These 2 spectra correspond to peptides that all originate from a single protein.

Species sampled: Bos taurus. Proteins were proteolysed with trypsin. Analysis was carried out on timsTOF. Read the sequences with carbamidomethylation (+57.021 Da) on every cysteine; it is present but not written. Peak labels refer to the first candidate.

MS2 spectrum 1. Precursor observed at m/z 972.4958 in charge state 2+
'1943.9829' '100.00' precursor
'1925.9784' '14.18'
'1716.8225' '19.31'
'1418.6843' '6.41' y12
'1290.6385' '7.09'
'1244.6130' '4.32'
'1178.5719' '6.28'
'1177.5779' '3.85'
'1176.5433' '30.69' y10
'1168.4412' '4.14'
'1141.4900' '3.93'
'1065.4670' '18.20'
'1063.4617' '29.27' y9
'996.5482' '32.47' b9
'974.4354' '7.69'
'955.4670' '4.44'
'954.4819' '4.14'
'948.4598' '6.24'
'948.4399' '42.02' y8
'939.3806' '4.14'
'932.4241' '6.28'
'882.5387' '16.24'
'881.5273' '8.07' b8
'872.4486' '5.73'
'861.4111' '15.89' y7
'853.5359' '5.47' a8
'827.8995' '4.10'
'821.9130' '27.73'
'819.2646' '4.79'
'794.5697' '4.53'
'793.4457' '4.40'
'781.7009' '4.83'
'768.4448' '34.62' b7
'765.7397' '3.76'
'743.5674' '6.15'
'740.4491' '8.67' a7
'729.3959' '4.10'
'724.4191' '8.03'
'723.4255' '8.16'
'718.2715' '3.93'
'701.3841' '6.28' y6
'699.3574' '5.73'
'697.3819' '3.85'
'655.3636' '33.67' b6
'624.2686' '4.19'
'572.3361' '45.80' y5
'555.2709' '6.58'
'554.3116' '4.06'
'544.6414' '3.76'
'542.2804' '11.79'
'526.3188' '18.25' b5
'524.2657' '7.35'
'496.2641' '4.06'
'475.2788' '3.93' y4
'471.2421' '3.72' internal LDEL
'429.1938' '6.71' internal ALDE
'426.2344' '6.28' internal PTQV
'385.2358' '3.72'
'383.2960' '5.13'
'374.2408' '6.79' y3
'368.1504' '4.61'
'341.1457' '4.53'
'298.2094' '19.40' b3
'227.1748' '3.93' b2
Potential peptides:
#1 LLALDELIDSCEPTQVK (confidence 99%)

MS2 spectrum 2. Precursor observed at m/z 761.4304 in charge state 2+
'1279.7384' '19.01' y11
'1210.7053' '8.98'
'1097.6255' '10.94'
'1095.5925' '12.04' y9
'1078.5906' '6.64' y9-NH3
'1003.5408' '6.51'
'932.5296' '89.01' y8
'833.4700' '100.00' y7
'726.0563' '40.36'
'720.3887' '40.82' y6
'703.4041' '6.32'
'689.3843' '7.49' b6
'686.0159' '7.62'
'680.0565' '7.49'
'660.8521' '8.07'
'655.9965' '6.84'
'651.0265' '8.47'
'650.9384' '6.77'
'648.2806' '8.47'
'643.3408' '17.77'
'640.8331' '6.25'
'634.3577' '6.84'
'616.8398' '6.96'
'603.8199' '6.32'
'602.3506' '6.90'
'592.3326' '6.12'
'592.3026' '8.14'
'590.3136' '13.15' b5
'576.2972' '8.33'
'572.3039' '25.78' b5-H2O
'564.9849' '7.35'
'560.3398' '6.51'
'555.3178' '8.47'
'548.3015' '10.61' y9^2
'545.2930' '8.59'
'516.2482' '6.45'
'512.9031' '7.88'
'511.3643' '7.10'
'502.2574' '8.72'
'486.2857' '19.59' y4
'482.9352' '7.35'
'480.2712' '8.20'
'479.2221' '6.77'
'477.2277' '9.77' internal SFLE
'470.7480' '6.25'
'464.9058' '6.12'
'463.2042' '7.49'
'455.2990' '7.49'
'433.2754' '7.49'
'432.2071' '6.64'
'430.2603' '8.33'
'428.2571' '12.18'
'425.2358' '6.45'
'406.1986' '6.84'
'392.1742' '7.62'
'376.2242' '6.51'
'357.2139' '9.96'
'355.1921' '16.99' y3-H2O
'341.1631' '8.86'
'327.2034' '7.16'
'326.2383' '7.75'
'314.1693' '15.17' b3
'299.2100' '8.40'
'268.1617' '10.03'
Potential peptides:
#1 ELALYVLSFLEPK (confidence 99%)

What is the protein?
F-box/WD repeat-containing protein 7 (FBXW7, F1MNN4).

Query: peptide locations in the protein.
LLALDELIDSCEPTQVK (249-265), ELALYVLSFLEPK (286-298).

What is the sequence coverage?
4% of the sequence (30 out of 706 residues).